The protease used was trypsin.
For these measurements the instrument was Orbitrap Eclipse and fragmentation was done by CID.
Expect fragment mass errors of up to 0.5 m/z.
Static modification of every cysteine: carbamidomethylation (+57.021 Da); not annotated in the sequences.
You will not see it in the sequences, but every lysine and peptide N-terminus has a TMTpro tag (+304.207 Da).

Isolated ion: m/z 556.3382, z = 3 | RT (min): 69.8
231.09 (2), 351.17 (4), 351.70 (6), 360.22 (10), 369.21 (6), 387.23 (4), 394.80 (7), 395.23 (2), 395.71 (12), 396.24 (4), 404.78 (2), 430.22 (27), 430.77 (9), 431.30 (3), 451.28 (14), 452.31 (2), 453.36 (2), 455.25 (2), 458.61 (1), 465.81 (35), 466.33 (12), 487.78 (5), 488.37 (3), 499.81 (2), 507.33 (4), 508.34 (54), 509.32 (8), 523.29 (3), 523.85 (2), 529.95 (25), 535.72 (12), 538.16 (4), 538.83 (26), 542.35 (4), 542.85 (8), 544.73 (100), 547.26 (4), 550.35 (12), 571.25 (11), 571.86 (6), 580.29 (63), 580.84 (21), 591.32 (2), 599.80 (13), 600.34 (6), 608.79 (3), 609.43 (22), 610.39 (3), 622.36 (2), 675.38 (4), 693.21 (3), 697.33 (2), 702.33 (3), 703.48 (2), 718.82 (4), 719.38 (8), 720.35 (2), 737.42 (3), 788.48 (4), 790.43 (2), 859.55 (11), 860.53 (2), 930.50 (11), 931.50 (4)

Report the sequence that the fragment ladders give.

From precursor m/z 556.3382 and charge 3+, the neutral mass comes to 1665.993 Da.

Here is the y series, read from the C-terminus and starting from water plus a proton (19.018):
y1 451.28: +432.26 = K(+304.21)
y2 508.34: +57.06 = G
y3 609.43: +101.09 = T
y4 737.42: +127.99 = Q
The gap from the last y ion to the whole peptide (MH+) is 929.58, which corresponds to unidentified residues

b ladder from the N-terminus, baseline proton = 1.007:
b 675.38: +674.37 = unidentified residues
b 788.48: +113.10 = L/I
b 859.55: +71.07 = A
b 930.50: +70.95 = A

Putting the steps together: [674.37 Da]LAAQTGK. This is not a full sequence. Any L could be I.

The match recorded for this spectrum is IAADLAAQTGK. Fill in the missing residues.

Gap 674.37 -> [+304.2071]-IAAD (674.392)
Whole peptide: calculated 1665.991 Da, measured 1665.993.

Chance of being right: 0.99
What each peak is:
369.21 → y4^2
394.80 → b5^2
395.71 → y5-H2O^2
404.78 → y5^2
430.22 → b6^2
451.28 → y1
452.31 → y1 iso1
465.81 → b7^2
508.34 → y2
509.32 → y2 iso1
529.95 → b8^2
542.35 → b3-H2O
550.35 → p-H2O^3
571.25 → b9-H2O^2
580.29 → b9^2
599.80 → b10-H2O^2
609.43 → y3
610.39 → y3 iso1
675.38 → b4
719.38 → y4-H2O
720.35 → y4-H2O iso1
737.42 → y4
788.48 → b5
790.43 → y5-H2O
859.55 → b6
860.53 → b6 iso1
930.50 → b7
931.50 → b7 iso1